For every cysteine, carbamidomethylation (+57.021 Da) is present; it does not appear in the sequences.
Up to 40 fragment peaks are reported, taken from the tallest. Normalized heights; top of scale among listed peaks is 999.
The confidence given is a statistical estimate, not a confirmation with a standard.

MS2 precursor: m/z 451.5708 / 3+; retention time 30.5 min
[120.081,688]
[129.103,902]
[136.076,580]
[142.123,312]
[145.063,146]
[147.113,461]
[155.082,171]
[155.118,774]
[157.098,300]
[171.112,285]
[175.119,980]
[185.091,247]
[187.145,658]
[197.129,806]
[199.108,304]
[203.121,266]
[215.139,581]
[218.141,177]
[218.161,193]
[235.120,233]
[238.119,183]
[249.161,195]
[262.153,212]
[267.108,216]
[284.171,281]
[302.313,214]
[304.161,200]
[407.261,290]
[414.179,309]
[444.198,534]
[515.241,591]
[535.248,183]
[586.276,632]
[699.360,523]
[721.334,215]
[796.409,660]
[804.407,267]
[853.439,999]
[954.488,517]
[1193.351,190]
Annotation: 147.113 y(1); 284.171 y(2); 444.198 y(3); 515.241 y(4); 586.276 y(5); 699.360 y(6); 796.409 y(7); 853.439 y(8); 954.488 y(9); 215.139 b(2); 129.103 y(1)-H2O; 197.129 b(2)-H2O; 187.145 a(2); 155.082 GP internal; 157.098 SP-CO internal; 171.112 PT-CO internal; 185.091 SP internal; 199.108 PT internal
Peptide call: ITSPTGPLAACHK
Reliability: uncertain
Competing matches: LTSPTGPLAACHK (uncertain)
Leucine and isoleucine cannot be told apart here.

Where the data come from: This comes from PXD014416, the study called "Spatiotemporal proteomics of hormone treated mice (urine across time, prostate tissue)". The analysed material came from Mus musculus. Urine: 3 kDa filter, urea in-solution trypsin digestion, C18 desalting. Prostate: SDS/deoxycholate homogenization, 30 kDa filter-aided trypsin digestion, SCX and C18 cleanup. NanoLC C18, Q Exactive HF, top-15 DDA HCD, label-free. The sample: material: prostate; treatment: untreated; time: 8 weeks. Peptides were generated by digestion with trypsin. Fragmented by HCD.